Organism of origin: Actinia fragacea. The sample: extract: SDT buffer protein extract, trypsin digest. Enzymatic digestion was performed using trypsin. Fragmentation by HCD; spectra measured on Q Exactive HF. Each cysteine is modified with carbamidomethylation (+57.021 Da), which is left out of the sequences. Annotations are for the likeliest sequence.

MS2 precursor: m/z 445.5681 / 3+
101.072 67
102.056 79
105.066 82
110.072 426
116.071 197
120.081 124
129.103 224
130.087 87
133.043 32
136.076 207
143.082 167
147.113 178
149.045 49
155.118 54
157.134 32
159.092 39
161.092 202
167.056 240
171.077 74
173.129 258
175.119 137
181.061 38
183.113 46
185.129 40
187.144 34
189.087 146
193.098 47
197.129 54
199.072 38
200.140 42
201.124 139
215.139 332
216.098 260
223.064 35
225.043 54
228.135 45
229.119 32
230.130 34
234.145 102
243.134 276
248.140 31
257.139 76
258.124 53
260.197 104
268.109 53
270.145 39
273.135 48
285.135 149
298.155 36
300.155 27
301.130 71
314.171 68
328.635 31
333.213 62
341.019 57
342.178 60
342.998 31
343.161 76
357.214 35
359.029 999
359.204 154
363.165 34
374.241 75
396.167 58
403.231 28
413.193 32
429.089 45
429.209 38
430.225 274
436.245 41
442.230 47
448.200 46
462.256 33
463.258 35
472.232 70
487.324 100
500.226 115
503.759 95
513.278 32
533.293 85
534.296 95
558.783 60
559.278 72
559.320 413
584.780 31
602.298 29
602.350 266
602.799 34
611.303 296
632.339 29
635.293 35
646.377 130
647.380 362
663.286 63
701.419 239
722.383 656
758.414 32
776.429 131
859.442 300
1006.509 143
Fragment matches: 175.119 is y1 | 359.204 is y3 | 559.320 is y5 | 722.383 is y6 | 859.442 is y7 | 430.225 is y7++ | 1006.509 is y8 | 503.759 is y8++ | 611.303 is y10++ | 201.124 is b2 | 342.178 is y3-NH3 | 429.209 is y4-NH3 | 558.783 is y9-H2O++ | 559.278 is y9-NH3++ | 602.298 is y10-H2O++ | 183.113 is b2-H2O | 298.155 is b5-H2O++ | 173.129 is a2 | 363.165 is internal-SQF | 413.193 is internal-QFH | 448.200 is internal-FHY | 500.226 is internal-SQFH | 101.072 is Imm-Q | 110.072 is Imm-H | 120.081 is Imm-F | 136.076 is Imm-Y | 602.799 is y10-H2O++ iso1
Best match: LSQFHYISPSR
How sure: firm
Alternatives: none
Modified residues: none; Bond coverage: 8 of 10; Order taken from the database: I7-S8, P9-S10